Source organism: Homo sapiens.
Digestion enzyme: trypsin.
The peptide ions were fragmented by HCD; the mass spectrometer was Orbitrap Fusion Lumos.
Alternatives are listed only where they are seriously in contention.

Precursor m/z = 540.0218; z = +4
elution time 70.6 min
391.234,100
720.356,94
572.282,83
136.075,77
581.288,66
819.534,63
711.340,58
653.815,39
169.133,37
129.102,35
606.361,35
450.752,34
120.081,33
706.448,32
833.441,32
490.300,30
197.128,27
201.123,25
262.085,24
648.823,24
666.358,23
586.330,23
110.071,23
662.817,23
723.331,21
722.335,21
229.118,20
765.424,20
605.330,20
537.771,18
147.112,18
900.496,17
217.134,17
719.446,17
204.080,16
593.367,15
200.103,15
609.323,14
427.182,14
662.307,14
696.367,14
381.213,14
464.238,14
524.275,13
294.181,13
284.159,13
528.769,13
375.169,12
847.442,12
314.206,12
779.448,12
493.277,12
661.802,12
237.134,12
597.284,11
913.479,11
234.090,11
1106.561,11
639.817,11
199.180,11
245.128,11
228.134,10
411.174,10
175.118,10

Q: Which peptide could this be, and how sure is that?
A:
  KLGADFHGTFSYLDDVPFK | 99%

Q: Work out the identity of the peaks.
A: 110.071 [imm. H]; 120.081 [imm. F]; 129.102 [y1-H2O]; 136.075 [imm. Y]; 147.112 [y1]; 169.133 [internal VP-CO]; 197.128 [internal VP]; 201.123 [internal LD-CO]; 217.134 [internal PF-CO]; 229.118 [internal LD]; 245.128 [internal PF]; 294.181 [y2]; 391.234 [y3]; 427.182 [internal DDVP]; 464.238 [b9^2]; 490.300 [y4]; 528.769 [b10-H2O^2]; 537.771 [b10^2]; 572.282 [b11-H2O^2]; 581.288 [b11^2]; 605.330 [y5]; 653.815 [b12-H2O^2]; 662.817 [b12^2]; 720.356 [y6]; 833.441 [y7]

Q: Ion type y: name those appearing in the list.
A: y1, y2, y3, y4, y5, y6 and y7.